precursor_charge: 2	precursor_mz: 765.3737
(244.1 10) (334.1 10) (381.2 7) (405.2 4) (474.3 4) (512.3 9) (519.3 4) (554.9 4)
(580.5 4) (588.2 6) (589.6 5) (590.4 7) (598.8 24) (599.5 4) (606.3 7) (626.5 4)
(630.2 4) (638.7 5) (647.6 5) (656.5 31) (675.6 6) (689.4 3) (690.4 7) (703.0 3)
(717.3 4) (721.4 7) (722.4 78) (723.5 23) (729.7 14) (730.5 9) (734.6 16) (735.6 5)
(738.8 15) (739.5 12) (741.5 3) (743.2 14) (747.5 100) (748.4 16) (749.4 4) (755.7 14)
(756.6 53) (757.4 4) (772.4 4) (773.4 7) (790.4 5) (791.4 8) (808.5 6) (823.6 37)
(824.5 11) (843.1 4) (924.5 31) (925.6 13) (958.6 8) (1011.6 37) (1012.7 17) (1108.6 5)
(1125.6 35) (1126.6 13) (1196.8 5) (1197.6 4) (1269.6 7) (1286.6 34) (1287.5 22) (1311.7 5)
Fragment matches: 722.4 -> y6, 756.6 -> p-H2O²⁺, 1011.6 -> y9, 823.6 -> y7, 1125.6 -> y10, 1286.6 -> b12, 924.5 -> y8, 656.5 -> y12²⁺, 598.8 -> y11²⁺, 723.5 -> y6 M+1, 1287.5 -> b12 M+1, 1012.7 -> y9 M+1, 925.6 -> y8 M+1, 1126.6 -> y10 M+1, 824.5 -> y7 M+1, 334.1 -> b3, 244.1 -> y2, 512.3 -> y4, 791.4 -> b8-NH3, 381.2 -> y3, 1269.6 -> b12-NH3, 606.3 -> b6, 690.4 -> b7-NH3, 808.5 -> b8, 588.2 -> b6-H2O, 1108.6 -> y10-NH3, 790.4 -> b8-H2O, 1196.8 -> y11, 1311.7 -> y12, 519.3 -> b5, 405.2 -> b4, 1197.6 -> y11 M+1, 689.4 -> b7-H2O
Top hit: AFDANSTTPIMHPK
Confidence: 0.99
Theoretical neutral mass: 1528.7344 Da; Matched intensity: 65%; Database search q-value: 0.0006; Neutral mass: 1528.733 Da

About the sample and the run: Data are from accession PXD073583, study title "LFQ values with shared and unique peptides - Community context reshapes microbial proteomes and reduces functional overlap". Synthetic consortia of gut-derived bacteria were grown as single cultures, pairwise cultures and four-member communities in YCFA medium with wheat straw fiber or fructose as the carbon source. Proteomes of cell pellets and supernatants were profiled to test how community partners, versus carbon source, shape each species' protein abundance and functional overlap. The sample: medium: YCFA medium. The proteins underwent trypsin digestion. Fragment ions were generated by CID. Expect fragment mass errors of up to 0.5 m/z.